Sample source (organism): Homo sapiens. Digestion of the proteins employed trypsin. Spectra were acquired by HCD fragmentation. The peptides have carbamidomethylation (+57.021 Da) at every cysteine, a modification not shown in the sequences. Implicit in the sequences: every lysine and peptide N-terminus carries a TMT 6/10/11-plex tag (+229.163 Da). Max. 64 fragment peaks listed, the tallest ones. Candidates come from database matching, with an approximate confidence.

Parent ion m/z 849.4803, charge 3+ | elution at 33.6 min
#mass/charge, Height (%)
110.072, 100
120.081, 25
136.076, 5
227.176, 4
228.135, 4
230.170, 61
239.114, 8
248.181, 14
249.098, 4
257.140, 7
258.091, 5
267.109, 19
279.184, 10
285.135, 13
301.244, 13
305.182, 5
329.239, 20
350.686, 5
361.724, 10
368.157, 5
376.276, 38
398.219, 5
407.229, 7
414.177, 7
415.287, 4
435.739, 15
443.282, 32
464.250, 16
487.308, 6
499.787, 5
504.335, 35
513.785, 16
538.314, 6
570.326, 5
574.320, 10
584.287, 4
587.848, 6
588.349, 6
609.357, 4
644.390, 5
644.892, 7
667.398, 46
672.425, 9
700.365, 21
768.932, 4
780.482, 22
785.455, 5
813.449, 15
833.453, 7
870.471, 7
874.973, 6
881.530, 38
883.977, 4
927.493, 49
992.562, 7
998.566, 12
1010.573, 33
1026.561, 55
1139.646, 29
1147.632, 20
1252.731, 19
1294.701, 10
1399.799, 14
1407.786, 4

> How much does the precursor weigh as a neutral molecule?
2545.419 Da [(m/z − 1.00728) × 3].

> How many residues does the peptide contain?
18 residues.

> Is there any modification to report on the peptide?
The answer is no.

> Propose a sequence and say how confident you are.
#1 VNPCIGGVILFHETLYQK 0.99

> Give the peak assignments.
{"immonium H": 110.072, "immonium F": 120.081, "immonium Y": 136.076, "IL internal": 227.176, "IGG internal": 228.135, "intact tag": 230.170, "HE-CO internal": 239.114, "HE-H2O internal": 249.098, "FH-CO internal": 257.140, "PC internal": 258.091, "HE internal": 267.109, "FH internal": 285.135, "a1": 301.244, "b1": 329.239, "HET internal": 368.157, "y1": 376.276, "LFH internal": 398.219, "FHE internal": 414.177, "a2": 415.287, "b2": 443.282, "y2-NH3": 487.308, "y2": 504.335, "y7^2+": 574.320, "PCIGGV internal": 584.287, "y3": 667.398, "b4": 700.365, "b12^2+": 768.932, "y4": 780.482, "a5": 785.455, "b5": 813.449, "b13^2+": 833.453, "b6": 870.471, "b14-H2O^2+": 874.973, "y5": 881.530, "b14^2+": 883.977, "b7": 927.493, "y6-H2O": 992.562, "a8": 998.566, "y6": 1010.573, "b8": 1026.561, "b9": 1139.646, "y7": 1147.632, "b10": 1252.731, "y8": 1294.701, "b11": 1399.799, "y9": 1407.786}